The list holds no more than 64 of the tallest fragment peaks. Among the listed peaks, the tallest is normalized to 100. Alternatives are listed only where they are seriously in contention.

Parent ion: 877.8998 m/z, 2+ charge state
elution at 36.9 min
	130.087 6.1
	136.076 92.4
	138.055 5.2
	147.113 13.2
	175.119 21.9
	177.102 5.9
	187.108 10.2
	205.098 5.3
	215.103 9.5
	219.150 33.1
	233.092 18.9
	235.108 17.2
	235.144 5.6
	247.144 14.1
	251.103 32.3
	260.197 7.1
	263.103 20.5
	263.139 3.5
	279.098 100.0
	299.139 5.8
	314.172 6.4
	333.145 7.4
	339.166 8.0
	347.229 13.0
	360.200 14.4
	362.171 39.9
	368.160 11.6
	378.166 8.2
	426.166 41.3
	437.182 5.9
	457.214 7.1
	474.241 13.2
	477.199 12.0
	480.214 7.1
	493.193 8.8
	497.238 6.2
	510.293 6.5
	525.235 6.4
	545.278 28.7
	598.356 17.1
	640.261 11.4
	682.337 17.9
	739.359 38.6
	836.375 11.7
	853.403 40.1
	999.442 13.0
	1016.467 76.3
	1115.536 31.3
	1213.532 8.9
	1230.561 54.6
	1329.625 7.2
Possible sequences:
- YDFVDVYNGHANGQR (very high, 99%)
Formula: C77H107N23O25; Precursor error: +2.4 ppm; Intensity explained: 85%; Backbone bonds with an ion: 12 of 14; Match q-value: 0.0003; Protein: Procollagen C-endopeptidase enhancer 2 (PCOLCE2, A0A9L0S491); Protein positions: 87-101; Taxon: Equus caballus; Observed mass: 1753.785 Da; Order taken from the database: Y1-D2, G13-Q14
Fragment matches: b2 (279.098), imm(Y) (136.076), y9 (1016.467), y11 (1230.561), b3 (426.166), y8 (853.403), int DFV (362.171), y7 (739.359), int FV-CO (219.150), a2 (251.103), y10 (1115.536), y5 (545.278), y1 (175.119), int DF (263.103), y6 (682.337), int DF-CO (235.108), y3 (360.200), int FV (247.144), y4 (474.241), y9-NH3 (999.442), int DFVD (477.199), y8-NH3 (836.375), b5 (640.261), int VD-CO (187.108), int VD (215.103), y11-NH3 (1213.532), int DVY (378.166), y12 (1329.625), y4-NH3 (457.214), b4 (525.235), int VDV (314.172), a4 (497.238), int VY-CO (235.144), int VY (263.139)

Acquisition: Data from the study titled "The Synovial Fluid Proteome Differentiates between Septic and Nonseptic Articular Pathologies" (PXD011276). Sample organism: Equus caballus. Sample conditions: material: synovial fluid; health: healthy; collection: post mortem, abattoir; extract: ProteoMiner low-abundance protein enrichment, on-bead tryptic digest. Digest: trypsin. What were the spectra measured on? Q Exactive.